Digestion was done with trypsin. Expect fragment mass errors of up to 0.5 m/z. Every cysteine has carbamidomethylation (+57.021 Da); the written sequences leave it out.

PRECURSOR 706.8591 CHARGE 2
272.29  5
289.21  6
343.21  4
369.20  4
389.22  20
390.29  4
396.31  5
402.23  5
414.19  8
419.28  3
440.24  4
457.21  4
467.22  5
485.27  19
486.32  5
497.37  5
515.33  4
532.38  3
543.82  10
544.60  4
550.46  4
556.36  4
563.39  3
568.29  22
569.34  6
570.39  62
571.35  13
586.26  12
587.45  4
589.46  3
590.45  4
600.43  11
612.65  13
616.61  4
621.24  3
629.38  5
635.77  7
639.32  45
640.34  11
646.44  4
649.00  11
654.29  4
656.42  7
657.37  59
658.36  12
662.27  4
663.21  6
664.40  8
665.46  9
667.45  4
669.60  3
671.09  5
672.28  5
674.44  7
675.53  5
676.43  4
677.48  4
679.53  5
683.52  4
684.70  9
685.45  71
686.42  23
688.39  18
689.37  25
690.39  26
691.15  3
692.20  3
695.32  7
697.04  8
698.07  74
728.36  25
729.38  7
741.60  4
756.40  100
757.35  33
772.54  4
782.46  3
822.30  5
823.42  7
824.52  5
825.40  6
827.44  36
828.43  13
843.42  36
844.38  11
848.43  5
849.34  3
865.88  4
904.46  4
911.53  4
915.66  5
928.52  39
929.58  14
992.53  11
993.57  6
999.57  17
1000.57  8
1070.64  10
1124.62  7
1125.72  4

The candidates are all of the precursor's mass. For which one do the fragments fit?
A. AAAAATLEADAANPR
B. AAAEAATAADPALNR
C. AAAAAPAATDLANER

Candidate B. Looking at matched b and y ions, we get 7 for A, 20 for B and 3 for C.

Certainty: 99%
Fragment ions: {"y2": 289.21, "b4": 343.21, "b5-H2O": 396.31, "y3": 402.23, "b5": 414.19, "a6": 457.21, "b6-H2O": 467.22, "b6": 485.27, "b6 isotope": 486.32, "b7-H2O": 568.29, "b7-H2O isotope": 569.34, "y5": 570.39, "y5 isotope": 571.35, "b7": 586.26, "b7 isotope": 587.45, "y12++": 600.43, "a8": 629.38, "b8-H2O": 639.32, "b8-H2O isotope": 640.34, "b8": 657.37, "b8 isotope": 658.36, "y6": 685.45, "y6 isotope": 686.42, "p-H2O++": 698.07, "b9": 728.36, "b9 isotope": 729.38, "y7": 756.40, "y7 isotope": 757.35, "b10-H2O": 825.40, "y8": 827.44, "y8 isotope": 828.43, "b10": 843.42, "b10 isotope": 844.38, "y9-NH3": 911.53, "y9": 928.52, "y9 isotope": 929.58, "y10": 999.57, "y10 isotope": 1000.57, "y11": 1070.64, "b13": 1124.62, "b13 isotope": 1125.72}